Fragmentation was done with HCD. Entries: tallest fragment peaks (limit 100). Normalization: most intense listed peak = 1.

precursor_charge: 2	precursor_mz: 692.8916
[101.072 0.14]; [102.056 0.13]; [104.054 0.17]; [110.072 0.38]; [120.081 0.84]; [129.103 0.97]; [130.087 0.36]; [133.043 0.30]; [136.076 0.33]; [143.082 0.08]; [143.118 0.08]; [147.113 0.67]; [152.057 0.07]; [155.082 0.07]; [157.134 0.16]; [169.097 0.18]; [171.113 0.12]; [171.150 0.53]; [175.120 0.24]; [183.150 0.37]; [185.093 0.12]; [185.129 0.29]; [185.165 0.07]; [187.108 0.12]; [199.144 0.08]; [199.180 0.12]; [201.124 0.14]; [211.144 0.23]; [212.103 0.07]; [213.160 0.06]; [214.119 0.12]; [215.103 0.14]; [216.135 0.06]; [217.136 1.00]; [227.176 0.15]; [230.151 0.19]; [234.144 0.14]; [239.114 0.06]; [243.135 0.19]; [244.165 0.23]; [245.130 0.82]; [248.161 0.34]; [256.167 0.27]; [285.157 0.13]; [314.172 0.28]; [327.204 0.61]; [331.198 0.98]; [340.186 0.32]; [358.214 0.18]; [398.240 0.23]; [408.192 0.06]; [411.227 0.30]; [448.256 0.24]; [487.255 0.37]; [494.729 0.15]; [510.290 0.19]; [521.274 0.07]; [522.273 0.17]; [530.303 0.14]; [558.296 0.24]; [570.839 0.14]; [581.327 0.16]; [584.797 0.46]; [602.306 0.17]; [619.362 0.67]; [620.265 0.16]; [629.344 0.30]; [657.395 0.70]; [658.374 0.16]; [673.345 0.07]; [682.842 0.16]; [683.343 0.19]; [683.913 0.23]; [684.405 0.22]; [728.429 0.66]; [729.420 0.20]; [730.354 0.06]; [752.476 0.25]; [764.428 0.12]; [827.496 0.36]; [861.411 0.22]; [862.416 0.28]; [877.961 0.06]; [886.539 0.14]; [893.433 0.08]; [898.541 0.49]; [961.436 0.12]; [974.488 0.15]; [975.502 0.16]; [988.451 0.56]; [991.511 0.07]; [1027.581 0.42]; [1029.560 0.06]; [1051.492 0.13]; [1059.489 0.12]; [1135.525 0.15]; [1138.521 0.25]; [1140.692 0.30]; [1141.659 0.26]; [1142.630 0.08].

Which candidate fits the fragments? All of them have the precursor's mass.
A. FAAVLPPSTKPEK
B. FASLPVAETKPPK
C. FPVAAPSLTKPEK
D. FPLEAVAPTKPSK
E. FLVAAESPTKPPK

Candidate D. Matched b and y ions by option: 2 for A, 3 for B, 4 for C, 14 for D and 3 for E.

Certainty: 0.99
Marked peaks:
immonium E	102.056
immonium F	120.081
y1-H2O	129.103
y1-NH3	130.087
y1	147.113
y2-H2O	216.135
a2	217.136
y2	234.144
b2	245.130
y3-NH3	314.172
int PTK	327.204
y3	331.198
int PLE	340.186
b3	358.214
int APTK	398.240
int PLEA	411.227
b4	487.255
int PLEAV	510.290
a5	530.303
b5	558.296
y11^2+	570.839
int PLEAVA	581.327
y12^2+	619.362
y6	657.395
y7	728.429
y8	827.496
y9	898.541
y10	1027.581